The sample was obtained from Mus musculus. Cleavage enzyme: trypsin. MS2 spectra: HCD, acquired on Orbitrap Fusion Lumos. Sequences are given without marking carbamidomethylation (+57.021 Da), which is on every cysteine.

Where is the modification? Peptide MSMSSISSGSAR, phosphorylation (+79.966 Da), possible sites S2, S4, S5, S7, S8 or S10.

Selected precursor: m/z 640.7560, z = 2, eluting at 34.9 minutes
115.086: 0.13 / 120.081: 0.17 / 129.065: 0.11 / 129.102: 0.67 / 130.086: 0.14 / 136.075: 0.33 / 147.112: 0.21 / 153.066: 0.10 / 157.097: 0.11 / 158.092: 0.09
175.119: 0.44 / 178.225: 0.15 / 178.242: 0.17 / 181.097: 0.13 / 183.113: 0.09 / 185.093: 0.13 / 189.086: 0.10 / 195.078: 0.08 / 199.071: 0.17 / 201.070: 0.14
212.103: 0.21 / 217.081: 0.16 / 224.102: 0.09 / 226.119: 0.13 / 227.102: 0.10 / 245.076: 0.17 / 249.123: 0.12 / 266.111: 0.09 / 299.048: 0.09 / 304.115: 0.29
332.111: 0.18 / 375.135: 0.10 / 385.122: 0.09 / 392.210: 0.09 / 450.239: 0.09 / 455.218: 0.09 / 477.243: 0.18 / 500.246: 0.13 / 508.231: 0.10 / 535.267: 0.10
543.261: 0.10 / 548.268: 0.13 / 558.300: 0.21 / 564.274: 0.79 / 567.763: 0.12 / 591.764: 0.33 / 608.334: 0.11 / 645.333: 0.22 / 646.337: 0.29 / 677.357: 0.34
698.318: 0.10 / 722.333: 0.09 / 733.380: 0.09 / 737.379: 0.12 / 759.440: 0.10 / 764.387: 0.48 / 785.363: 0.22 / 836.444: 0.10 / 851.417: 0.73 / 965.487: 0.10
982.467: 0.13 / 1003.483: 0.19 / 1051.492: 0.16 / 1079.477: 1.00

S2 carries the modification: MS(+79.97)MSSISSGSAR. Supporting ion data: b_2 at 299.048, y_9 at 851.417 and y_10 at 982.467. Fit: S2, not S4. There is a fit between y_8 at 764.387, y_9 at 851.417 and y_10 at 982.467 and S2, and none between y_8 at 764.387, y_9 at 851.417 and y_10 at 982.467 and S5. S2 accounts for y_6 at 564.274, y_8 at 764.387 and y_9 at 851.417, which S7 cannot do.

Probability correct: 0.99
Peak identities: y_6 (564.27); y_9 (851.42); y_8 (764.39); y_1 (175.12); y_7 (677.36); p-H3PO4^2 (591.76); b_3-H3PO4 (332.11); y_5 (477.24); y_11-H3PO4 (1051.49); b_2-H3PO4 (201.07); y_10 (982.47); b_2 (299.05); y_1-NH3 (158.09)